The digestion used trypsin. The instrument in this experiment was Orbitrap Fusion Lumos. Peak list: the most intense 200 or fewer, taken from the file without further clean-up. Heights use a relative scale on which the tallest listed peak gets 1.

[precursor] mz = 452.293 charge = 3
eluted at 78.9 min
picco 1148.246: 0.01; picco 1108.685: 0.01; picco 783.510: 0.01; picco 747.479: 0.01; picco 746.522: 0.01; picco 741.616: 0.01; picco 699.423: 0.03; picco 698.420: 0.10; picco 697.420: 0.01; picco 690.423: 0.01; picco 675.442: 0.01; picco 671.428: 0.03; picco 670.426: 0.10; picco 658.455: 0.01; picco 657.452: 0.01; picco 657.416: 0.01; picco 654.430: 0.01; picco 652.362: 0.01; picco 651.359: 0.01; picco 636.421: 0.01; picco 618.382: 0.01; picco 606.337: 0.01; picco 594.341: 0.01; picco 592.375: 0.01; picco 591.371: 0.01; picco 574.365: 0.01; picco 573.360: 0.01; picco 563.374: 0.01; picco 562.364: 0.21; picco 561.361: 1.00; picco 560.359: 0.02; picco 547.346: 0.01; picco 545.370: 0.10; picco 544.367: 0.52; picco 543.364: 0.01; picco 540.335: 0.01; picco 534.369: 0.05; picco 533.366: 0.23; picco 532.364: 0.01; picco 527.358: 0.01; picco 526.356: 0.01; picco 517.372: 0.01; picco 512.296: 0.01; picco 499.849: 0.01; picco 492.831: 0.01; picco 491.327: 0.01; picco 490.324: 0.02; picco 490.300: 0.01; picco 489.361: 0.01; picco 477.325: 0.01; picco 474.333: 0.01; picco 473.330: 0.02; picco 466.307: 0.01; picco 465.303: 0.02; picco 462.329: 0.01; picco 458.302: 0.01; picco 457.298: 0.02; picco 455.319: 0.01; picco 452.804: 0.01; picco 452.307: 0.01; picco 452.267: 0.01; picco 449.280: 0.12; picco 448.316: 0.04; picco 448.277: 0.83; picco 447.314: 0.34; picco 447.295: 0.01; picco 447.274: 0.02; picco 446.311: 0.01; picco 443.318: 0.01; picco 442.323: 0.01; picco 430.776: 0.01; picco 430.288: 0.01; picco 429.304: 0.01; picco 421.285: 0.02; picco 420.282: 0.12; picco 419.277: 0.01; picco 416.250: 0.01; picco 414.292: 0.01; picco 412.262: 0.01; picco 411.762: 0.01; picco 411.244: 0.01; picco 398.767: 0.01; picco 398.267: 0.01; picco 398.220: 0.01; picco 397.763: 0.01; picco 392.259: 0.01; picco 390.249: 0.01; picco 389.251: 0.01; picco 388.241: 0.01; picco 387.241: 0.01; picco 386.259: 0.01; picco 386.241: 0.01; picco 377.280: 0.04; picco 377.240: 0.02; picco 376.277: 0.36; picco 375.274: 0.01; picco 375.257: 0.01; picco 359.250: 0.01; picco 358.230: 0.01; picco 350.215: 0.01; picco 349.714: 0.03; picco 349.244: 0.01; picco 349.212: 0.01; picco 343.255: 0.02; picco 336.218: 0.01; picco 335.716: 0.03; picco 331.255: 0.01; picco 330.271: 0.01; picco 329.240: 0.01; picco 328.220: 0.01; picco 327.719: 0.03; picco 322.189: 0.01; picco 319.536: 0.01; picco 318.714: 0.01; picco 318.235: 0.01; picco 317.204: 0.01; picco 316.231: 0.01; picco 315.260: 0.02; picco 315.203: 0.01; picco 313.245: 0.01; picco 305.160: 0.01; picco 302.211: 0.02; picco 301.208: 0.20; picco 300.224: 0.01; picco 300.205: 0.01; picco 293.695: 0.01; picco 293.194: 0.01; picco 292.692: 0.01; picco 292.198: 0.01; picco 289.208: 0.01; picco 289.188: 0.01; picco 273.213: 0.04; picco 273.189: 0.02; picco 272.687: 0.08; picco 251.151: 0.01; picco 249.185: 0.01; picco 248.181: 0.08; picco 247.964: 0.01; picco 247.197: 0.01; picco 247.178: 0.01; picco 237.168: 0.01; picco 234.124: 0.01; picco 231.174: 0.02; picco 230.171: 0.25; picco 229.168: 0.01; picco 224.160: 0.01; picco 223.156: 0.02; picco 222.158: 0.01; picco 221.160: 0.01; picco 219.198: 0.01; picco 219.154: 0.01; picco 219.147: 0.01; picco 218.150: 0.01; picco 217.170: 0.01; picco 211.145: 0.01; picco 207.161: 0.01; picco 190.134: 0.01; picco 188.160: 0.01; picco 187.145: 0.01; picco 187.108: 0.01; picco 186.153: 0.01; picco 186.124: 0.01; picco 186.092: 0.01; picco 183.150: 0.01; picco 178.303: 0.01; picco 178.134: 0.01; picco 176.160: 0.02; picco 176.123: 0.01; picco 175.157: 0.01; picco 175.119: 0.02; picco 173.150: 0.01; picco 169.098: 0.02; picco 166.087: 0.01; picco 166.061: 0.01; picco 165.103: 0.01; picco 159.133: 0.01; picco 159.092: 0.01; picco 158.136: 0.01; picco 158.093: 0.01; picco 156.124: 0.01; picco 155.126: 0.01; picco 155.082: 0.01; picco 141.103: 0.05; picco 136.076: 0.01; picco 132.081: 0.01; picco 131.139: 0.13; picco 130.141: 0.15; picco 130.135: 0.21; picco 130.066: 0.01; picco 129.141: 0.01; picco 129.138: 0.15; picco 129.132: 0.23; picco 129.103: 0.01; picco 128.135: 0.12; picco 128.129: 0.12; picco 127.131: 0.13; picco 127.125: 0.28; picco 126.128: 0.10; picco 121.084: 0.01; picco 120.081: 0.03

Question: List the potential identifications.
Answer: [+229.1629]-AFLHIPAK[+229.1629] (secure)

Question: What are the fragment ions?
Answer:
ion	m/z
b3	561.361
b2	448.277
y3	544.367
y1	376.277
y2	447.314
reporter ion	127.125
whole tag	230.171
reporter ion	129.132
a3	533.366
reporter ion	130.135
b3+i	562.364
b1	301.208
reporter ion	129.138
reporter ion	130.141
reporter ion	131.139
reporter ion	127.131
reporter ion	128.129
reporter ion	128.135
b2+i	449.280
a2	420.282
a4	670.426
reporter ion	126.128
b4	698.420
y3+i	545.370
y3^2	272.687
int PA-CO	141.103
a3+i	534.369
a1	273.213
y1+i	377.280
y2+i	448.316
F immonium	120.081
b4^2	349.714
a4+i	671.428
b4+i	699.423
int LH-CO	223.156
y3^2+i	273.189
int PA	169.098
a2+i	421.285
b1+i	302.211
whole tag+i	231.174
y4	657.452
b4^2+i	350.215
y3-H2O	526.356
y1-NH3	359.250
int LH	251.151
y4+i	658.455
y2-NH3	430.288
y5^2	397.763
int FLH	398.220
reporter ion	129.141
int IP	211.145
int IP-CO	183.150
y5^2+i	398.267
y2-H2O	429.304
F immonium+i	121.084
b7^2	490.300
y3-H2O+i	527.358
int LH-CO+i	224.160
y5^2+2i	398.767

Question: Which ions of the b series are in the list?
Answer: b1, b2, b3, b4 and b7.

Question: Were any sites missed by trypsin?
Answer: Zero.